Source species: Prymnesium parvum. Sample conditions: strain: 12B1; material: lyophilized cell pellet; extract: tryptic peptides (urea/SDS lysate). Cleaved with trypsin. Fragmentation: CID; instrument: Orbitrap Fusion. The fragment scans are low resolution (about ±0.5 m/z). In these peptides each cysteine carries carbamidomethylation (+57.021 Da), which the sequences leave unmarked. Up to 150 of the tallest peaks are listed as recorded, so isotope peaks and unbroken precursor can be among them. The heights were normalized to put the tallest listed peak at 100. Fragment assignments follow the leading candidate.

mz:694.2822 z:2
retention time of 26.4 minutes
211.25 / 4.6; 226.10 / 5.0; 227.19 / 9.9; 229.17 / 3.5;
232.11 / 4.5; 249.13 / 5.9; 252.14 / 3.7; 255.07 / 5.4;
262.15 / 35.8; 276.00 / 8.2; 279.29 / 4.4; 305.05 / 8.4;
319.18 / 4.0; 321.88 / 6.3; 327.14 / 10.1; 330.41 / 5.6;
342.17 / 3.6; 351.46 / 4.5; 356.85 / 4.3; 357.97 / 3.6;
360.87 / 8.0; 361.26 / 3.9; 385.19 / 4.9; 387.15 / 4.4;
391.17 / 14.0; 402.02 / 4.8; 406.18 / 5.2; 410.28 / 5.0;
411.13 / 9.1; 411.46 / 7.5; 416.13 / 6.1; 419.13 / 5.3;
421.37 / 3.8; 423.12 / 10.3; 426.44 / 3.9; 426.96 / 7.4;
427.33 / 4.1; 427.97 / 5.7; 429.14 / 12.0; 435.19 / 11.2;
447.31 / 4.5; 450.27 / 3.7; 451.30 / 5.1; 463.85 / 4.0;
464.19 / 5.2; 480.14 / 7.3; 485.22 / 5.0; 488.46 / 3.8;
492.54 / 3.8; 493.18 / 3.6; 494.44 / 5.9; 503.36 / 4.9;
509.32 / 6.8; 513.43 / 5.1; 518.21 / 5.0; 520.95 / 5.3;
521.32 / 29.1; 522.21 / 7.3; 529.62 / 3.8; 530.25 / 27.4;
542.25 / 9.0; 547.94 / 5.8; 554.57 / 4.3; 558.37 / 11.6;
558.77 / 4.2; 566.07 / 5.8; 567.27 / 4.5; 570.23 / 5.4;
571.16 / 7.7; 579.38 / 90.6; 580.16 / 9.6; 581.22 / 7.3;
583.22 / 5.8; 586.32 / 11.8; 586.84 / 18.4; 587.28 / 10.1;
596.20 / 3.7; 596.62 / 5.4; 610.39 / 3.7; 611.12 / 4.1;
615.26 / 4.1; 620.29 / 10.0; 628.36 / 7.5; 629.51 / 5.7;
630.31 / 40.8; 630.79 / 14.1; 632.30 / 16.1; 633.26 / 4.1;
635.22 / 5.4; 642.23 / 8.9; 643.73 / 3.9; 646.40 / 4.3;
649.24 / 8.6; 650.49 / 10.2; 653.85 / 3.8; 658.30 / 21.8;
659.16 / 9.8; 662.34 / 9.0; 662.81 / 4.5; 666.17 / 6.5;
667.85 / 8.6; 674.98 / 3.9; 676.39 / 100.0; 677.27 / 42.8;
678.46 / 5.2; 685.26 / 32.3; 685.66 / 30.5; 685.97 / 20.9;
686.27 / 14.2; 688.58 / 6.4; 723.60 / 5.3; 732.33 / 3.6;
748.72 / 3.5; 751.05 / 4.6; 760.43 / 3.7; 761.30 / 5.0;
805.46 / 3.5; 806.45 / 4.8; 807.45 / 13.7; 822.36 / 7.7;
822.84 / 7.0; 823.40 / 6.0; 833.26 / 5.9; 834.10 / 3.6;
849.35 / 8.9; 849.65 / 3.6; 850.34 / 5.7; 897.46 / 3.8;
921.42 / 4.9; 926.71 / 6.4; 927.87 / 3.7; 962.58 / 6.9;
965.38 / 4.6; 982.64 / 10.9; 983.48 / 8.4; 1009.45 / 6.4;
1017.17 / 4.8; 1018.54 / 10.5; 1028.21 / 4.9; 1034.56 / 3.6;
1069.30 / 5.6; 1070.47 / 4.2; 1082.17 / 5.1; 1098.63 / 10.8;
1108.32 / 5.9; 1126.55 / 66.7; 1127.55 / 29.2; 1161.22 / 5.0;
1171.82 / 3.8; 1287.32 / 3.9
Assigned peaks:
262.15 b2 or y2
319.18 b3
361.26 y3
406.18 b4
521.32 y4
522.21 y4 iso1
620.29 y5
649.24 b6-H2O
685.26 prec-H2O(2+)
805.46 y7-NH3
849.35 b8-H2O
982.64 y8
983.48 y8 iso1
1009.45 b9-H2O
1126.55 y10
1127.55 y10 iso1
Proposed peptides:
1. TCGSCTTVCVDK, probability 99%
Modifications: only the fixed ones; Theoretical neutral mass: 1386.5578 Da; Error: -5.7 ppm; Intensity explained: 19%; Bond coverage: 6 of 11; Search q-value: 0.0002; Protein: ShKT domain-containing protein (AB1Y20_019790, A0AB34JVN0); Precursor neutral mass: 1386.550 Da; Order taken from the database: T1-C2, C5-T7, V10-K12